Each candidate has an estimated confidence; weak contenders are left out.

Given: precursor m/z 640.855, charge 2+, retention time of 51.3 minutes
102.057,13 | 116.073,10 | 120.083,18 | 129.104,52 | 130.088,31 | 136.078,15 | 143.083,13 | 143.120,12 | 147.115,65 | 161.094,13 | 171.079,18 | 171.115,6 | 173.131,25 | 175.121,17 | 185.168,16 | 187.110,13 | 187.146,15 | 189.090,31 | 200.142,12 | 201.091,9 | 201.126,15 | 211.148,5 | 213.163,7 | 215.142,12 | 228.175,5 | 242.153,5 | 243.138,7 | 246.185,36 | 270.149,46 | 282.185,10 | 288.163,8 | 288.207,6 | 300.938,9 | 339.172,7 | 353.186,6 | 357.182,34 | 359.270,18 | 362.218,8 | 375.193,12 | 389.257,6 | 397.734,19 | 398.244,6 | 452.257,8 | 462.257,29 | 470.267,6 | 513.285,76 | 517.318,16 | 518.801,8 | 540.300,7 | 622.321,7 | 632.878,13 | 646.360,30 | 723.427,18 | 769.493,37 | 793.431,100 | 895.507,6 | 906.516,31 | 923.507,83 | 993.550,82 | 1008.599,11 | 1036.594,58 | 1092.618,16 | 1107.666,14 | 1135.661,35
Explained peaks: 175.121 y1, 288.207 y2, 389.257 y3, 517.318 y4, 646.360 y5, 793.431 y6, 906.516 y7, 993.550 y8, 1092.618 y9, 189.090 b2, 288.163 b3, 375.193 b4, 171.079 b2-H2O, 270.149 b3-H2O, 357.182 b4-H2O, 470.267 b5-H2O, 161.094 a2, 102.057 imm. E, 120.083 imm. F
Ranking:
  STVSIFEQTIR 0.99
Chemical formula: C56H93N15O19 | Theoretical neutral mass: 1279.6772 Da | Intensity explained: 37% | Bonds covered: 9 of 10 | Order not fixed by the main ion series: S1-T2
Further peaks fit a co-eluting peptide: RLQDPLAELVK (2+), giving 147.115 y1, 246.185 y2, 359.270 y3, 513.285 b4, 723.427 b6, 769.493 y7, 923.507 b8, 1036.594 b9, 1135.661 b10

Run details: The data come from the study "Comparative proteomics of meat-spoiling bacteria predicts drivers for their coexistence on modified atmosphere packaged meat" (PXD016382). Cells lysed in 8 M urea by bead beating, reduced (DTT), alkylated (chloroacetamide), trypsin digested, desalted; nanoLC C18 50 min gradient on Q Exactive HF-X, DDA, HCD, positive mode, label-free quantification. Recorded for this sample: material: bacterial cells; medium: meat simulation medium; time: exponential growth phase. The proteins were cleaved with trypsin. Data were collected with HCD fragmentation on Q Exactive HF-X.